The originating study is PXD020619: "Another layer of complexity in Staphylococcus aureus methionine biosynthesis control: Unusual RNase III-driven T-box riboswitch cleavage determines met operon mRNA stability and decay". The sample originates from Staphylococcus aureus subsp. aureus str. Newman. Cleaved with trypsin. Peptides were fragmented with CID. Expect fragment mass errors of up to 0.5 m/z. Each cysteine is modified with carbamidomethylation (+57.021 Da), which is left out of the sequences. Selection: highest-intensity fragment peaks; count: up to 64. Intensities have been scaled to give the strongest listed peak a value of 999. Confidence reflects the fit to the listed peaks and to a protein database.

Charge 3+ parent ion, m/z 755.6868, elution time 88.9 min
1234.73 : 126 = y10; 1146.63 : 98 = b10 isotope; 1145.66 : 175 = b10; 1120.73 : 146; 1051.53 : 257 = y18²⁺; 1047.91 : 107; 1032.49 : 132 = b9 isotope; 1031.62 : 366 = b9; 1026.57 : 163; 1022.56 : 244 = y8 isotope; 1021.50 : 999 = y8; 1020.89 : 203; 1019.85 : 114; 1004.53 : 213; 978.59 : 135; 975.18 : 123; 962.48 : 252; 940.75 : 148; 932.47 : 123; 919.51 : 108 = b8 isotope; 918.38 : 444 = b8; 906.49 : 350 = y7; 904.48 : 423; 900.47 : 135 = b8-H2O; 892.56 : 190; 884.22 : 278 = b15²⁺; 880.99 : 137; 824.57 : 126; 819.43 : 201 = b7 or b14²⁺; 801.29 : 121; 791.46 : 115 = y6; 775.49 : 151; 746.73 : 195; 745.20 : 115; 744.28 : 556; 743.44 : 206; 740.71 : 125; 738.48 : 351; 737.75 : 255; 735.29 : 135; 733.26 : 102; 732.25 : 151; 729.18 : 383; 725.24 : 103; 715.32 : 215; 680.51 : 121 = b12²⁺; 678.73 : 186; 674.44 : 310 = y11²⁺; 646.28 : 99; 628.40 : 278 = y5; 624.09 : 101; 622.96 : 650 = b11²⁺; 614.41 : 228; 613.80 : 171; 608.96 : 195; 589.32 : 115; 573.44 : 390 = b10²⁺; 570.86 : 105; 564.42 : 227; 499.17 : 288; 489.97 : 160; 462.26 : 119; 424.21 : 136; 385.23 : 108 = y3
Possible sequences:
- YMHSNVSVLNVDDYENSIR[Label:13C(6)15N(4)], 0.99
Modified residues: a heavy SILAC label on R19
Calculated monoisotopic mass: 2264.0407 Da
Precursor error: -0.9 ppm
Share of listed intensity explained: 43%
From protein: Glutamyl-aminopeptidase (NWMN_2354, A0A0H3KEZ7)
Organism: Staphylococcus aureus
Order taken from the database: M2-V8, S17-R19